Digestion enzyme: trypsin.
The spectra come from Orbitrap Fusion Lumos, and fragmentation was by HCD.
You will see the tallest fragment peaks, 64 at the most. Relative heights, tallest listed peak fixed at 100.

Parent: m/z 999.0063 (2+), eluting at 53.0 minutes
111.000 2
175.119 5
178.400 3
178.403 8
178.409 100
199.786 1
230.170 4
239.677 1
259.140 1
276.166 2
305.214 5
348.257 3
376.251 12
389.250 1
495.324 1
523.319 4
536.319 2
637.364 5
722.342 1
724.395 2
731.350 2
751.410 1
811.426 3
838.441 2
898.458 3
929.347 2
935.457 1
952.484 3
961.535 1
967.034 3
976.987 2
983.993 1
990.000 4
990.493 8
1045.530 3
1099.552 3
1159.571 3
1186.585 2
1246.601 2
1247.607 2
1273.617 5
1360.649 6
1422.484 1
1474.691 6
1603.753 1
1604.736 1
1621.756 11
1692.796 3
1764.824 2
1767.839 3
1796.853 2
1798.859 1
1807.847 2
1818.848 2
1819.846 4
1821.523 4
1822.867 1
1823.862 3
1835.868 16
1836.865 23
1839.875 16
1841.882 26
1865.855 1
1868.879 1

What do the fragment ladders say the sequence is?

Precursor m/z 999.0063 at 2+ works out to 1995.998 Da neutral mass.

The y-ion series, read from the C-terminus, with a start of 19.018 (water plus a proton):
y1 175.119: +156.101 = R
y2 276.166: +101.047 = T
y3 389.250: +113.084 = L/I
y4 536.319: +147.069 = F
y6 751.410: +215.091 = tentatively N + T, or Q + S, order unknown
y7 838.441: +87.031 = S
y8 952.484: +114.043 = N
y9 1099.552: +147.068 = F
y10 1186.585: +87.033 = S
y11 1273.617: +87.032 = S
y13 1474.691: +201.074 = tentatively N + S, order unknown
y14 1621.756: +147.065 = F
Between the last y ion and the whole peptide (MH+): 375.25 = A with the terminal +304.21

b ladder, starting at 1.007 for a proton, read from the N-terminus:
b1 376.251: +375.244 = A with the terminal +304.21
b2 523.319: +147.068 = F
b3 637.364: +114.045 = N
b4 724.395: +87.031 = S
b5 811.426: +87.031 = S
b6 898.458: +87.032 = S
b7 1045.530: +147.072 = F
b8 1159.571: +114.041 = N
b9 1246.601: +87.030 = S
b10 1360.649: +114.048 = N

Between the cleavages of b 1360.649 and y 536.319, by the precursor mass: 101.04 = T

[TMTpro]-AFNSSSFNSNTFLTR is the matched peptide, and its calculated mass is 1995.997 Da. Caveat: nothing in these steps tells L from I.

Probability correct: 99%
Peak assignments: 175.119: y1; 276.166: y2; 389.250: y3; 536.319: y4; 751.410: y6; 838.441: y7; 952.484: y8; 1099.552: y9; 1186.585: y10; 1273.617: y11; 1474.691: y13; 1621.756: y14; 376.251: b1; 523.319: b2; 637.364: b3; 724.395: b4; 811.426: b5; 898.458: b6; 1045.530: b7; 1159.571: b8; 1246.601: b9; 1360.649: b10; 259.140: y2-NH3; 935.457: y8-NH3; 1603.753: y14-H2O; 1604.736: y14-NH3; 348.257: a1; 495.324: a2; 990.000: precursor-H2O^2; 990.493: precursor-NH3^2; 305.214: tag ion; 1247.607: b9+i